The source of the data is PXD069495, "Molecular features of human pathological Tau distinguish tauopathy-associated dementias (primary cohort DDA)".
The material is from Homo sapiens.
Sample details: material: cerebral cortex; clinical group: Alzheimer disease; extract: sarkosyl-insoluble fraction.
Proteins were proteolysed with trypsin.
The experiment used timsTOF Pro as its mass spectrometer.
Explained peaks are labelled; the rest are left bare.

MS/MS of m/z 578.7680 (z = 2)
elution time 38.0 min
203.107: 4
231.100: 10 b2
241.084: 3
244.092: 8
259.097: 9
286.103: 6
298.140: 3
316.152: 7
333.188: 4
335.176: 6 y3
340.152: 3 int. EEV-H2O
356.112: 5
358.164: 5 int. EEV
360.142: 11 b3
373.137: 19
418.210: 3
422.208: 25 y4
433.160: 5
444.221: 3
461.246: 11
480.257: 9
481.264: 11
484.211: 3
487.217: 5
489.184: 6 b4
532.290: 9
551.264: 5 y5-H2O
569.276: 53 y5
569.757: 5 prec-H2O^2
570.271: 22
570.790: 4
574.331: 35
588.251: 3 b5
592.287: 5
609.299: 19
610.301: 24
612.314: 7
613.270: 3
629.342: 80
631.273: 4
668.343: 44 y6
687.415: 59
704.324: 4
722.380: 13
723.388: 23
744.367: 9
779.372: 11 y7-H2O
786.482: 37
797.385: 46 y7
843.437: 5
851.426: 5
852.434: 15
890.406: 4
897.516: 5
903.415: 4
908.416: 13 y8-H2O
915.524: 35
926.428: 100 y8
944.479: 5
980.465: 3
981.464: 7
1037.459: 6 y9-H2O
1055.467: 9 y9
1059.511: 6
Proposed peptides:
#1 TEEEVFSGMK (0.99)
Modifications: none; Theoretical neutral mass: 1155.5118 Da; Bonds covered: 7 of 9; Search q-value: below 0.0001; Organism: Homo sapiens; Neutral mass: 1155.521 Da; Stretches of unproven order: G8-K10
Probably co-isolated: SSEEIESAFR [z=2] - b4 433.160, y4 480.257, y5 609.299, y6 722.380, y7 851.426, y8 980.465